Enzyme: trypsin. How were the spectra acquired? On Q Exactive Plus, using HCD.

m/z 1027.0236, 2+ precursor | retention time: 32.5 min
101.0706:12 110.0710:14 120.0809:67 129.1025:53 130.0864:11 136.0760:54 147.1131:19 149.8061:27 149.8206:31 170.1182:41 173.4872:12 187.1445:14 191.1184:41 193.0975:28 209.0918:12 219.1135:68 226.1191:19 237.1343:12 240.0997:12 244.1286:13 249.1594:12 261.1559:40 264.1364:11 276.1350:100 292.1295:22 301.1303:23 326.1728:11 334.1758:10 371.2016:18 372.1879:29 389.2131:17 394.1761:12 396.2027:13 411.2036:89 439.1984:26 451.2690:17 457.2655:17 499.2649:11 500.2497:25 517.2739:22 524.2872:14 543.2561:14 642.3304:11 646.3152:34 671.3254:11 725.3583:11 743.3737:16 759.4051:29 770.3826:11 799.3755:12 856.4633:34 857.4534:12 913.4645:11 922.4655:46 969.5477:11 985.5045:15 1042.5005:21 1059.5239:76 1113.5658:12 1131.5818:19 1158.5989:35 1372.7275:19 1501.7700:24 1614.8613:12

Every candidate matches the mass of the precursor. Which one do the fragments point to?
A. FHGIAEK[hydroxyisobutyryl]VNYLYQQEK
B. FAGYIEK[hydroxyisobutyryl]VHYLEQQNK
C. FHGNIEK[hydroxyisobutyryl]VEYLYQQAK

B fits best. The b and y ion matches total 3 for A, 16 for B and 4 for C.

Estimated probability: 0.90
Peak identities: 147.1131 y1 | 261.1559 y2 | 389.2131 y3 | 517.2739 y4 | 646.3152 y5 | 759.4051 y6 | 922.4655 y7 | 1059.5239 y8 | 1158.5989 y9 | 1372.7275 y10 | 1501.7700 y11 | 1614.8613 y12 | 219.1135 b2 | 276.1350 b3 | 439.1984 b4 | 1131.5818 b9 | 129.1025 y1-H2O | 130.0864 y1-NH3 | 244.1286 y2-NH3 | 371.2016 y3-H2O | 372.1879 y3-NH3 | 499.2649 y4-H2O | 500.2497 y4-NH3 | 1042.5005 y8-NH3 | 1113.5658 b9-H2O | 191.1184 a2 | 411.2036 a4 | 237.1343 int(VH) | 292.1295 int(AGY) | 301.1303 int(HY) | 334.1758 int(GYI) | 451.2690 int(K[hydroxyisobutyryl]VH) | 457.2655 int(IEK[hydroxyisobutyryl]) | 543.2561 int(HYLE) | 101.0706 immonium Q | 110.0710 immonium H | 120.0809 immonium F | 136.0760 immonium Y